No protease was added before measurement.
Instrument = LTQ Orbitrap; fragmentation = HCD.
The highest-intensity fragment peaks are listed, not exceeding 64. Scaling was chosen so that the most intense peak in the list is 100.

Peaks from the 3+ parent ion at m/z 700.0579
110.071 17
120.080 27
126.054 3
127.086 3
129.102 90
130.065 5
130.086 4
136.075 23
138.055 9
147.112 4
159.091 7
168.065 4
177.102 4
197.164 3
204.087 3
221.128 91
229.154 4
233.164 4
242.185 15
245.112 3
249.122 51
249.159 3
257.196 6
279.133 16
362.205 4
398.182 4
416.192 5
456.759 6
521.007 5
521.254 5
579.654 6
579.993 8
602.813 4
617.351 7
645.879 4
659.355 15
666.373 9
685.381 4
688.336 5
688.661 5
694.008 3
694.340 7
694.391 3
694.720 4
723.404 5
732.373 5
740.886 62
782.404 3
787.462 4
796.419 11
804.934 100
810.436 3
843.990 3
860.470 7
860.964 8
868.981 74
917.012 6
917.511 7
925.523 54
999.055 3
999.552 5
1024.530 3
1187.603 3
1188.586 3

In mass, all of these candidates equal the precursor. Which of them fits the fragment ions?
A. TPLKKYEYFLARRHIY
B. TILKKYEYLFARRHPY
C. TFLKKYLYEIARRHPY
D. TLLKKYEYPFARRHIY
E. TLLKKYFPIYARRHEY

Answer: C

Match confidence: 0.99
What each peak is:
804.93  y12(2+)
221.13  a2
868.98  y13(2+)
740.89  y11(2+)
925.52  y14(2+)
249.12  b2
120.08  Imm-F
136.08  Imm-Y
110.07  Imm-H
279.13  y2
242.19  internal LK
659.36  y10(2+)
796.42  y12-NH3(2+)
666.37  y15(3+)
860.96  y13-NH3(2+) 13C
579.99  y13(3+) 13C
917.51  y14-NH3(2+) 13C
617.35  y14(3+)
860.47  y13-NH3(2+)
456.76  y7(2+)
579.65  y13(3+)
257.20  internal KK
917.01  y14-NH3(2+)
416.19  y3
732.37  y11-NH3(2+)
999.55  y15(2+) 13C
602.81  y9(2+)
398.18  y3-H2O
362.21  b3
1187.60  y9-NH3
782.40  y6-NH3
999.06  y15(2+)
1024.53  y8-NH3